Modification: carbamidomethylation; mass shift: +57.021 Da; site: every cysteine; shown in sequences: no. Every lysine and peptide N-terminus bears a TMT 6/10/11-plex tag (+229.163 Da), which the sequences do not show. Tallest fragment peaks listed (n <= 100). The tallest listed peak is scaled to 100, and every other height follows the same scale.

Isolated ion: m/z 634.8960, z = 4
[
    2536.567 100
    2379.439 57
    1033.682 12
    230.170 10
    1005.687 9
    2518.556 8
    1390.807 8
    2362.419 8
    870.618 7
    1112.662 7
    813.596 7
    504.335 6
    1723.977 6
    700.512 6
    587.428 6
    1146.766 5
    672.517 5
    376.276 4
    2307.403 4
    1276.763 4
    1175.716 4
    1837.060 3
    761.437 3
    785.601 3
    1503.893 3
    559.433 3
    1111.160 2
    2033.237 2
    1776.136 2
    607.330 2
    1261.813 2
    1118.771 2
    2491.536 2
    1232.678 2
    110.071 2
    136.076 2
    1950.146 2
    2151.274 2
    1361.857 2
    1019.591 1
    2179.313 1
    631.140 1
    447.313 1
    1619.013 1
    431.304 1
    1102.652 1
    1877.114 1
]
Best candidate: KILGYINTGKQEGAK 0.99
Modified residues: only the fixed ones | Mass error: -0.4 ppm | Bonds covered: 12 of 14 | Source protein: Aldehyde dehydrogenase, mitochondrial (ALDH2, P05091) | Observed mass: 2535.555 Da | Order not shown by the fragments: G9-K10, Q11-E12
Assignments:
376.28 y1
447.31 y2
504.34 y3
761.44 y5
1175.72 y7
1276.76 y8
1390.81 y9
1503.89 y10
1723.98 y12
1837.06 y13
1950.15 y14
587.43 b1
700.51 b2
813.60 b3
870.62 b4
1033.68 b5
1146.77 b6
1361.86 b8
1776.14 b10
2033.24 b12
559.43 a1
672.52 a2
785.60 a3
1005.69 a5
1118.77 a6
2536.57 p
136.08 Imm-Y
230.17 whole tag

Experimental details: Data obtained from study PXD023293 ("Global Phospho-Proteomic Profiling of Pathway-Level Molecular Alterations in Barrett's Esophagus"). The sample was prepared from Homo sapiens. Conditions of this sample: material: esophageal biopsy; multiplexed: Barrett's esophagus, paired adjacent normal and non-Barrett's control biopsies. The digest was prepared with trypsin. MS used: Q Exactive HF-X. Multiply charged fragments may be listed at their singly charged m/z, since the data were charge-deconvoluted.